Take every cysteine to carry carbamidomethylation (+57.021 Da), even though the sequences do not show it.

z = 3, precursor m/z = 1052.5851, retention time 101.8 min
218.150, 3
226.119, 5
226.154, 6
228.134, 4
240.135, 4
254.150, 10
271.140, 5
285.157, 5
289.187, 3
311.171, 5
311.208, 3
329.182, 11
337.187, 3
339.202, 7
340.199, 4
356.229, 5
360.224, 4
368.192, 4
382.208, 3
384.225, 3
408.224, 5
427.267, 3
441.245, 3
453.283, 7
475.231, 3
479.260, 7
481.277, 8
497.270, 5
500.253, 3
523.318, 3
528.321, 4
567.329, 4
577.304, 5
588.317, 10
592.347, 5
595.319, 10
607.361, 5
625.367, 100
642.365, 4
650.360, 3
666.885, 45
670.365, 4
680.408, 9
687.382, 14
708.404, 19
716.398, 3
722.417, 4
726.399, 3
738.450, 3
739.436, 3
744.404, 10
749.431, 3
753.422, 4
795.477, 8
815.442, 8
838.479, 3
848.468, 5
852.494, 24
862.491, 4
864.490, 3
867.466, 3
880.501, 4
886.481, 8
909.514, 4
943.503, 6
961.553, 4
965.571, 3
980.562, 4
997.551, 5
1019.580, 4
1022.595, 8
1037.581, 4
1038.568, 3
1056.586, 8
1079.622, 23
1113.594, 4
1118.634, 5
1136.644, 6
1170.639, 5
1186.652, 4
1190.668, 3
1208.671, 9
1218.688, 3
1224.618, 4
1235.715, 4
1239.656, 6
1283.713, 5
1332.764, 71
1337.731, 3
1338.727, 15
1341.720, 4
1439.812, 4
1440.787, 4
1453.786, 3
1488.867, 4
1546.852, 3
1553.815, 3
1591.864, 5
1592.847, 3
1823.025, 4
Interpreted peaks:
218.150,y2
228.134,internal-VGA
240.135,internal-PAA
254.150,internal-GVP
271.140,b3
285.157,internal-GLGG
289.187,y3
311.171,internal-GVPG
337.187,internal-PPAA
360.224,y4
368.192,internal-PGVGG
382.208,internal-PAAAA
408.224,internal-PPAAA
475.231,b5
479.260,internal-PPAAAA
481.277,internal-PGVGGL
528.321,y6
588.317,b6
625.367,y7
666.885,y16^2+
670.365,b7-NH3
687.382,b7
726.399,b8-H2O
738.450,y8
744.404,b8
795.477,y9
815.442,b9
852.494,y10
886.481,b10
943.503,b11
965.571,y11
1022.595,y12
1038.568,b12-H2O
1056.586,b12
1079.622,y13
1113.594,b13
1170.639,b14
1218.688,y15-NH3
1235.715,y15
1283.713,b15
1332.764,y16
1439.812,b17
1488.867,y18
1823.025,b22
Putative peptide: AAQFGLVGAAGLGGLGVGGLGVPGVGGLGGIPPAAAAK picked at isotope +1 [high, 90%]
Calculated monoisotopic mass: 3153.7663 Da; Explained intensity: 63%; Bond coverage: 27 of 37; Protein match: Elastin (ELN, P15502); Residues: 698-735; Organism: Homo sapiens

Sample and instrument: Organism of origin: Homo sapiens. The sample was digested using trypsin. The data were collected using HCD fragmentation.